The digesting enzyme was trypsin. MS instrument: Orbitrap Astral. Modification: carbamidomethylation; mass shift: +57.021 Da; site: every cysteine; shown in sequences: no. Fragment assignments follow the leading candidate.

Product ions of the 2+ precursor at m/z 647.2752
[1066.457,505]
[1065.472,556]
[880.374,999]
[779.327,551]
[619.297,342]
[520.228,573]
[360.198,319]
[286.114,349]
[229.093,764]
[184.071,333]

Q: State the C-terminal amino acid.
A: Arginine, R.

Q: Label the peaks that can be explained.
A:
360.198: y3 +ANR
520.228: y4 +C
619.297: y5 +V
779.327: y6 +C
880.374: y7 +T
229.093: b2 +NN
286.114: b3 +G

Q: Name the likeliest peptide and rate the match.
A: NNGQTCVCANR - confident

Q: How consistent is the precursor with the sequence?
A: Using the theoretical m/z of 647.2748, one obtains an error of +0.7 ppm.

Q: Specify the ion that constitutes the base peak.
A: m/z 880.374 represents y7, namely the last 7 residues (TCVCANR), charge 1+.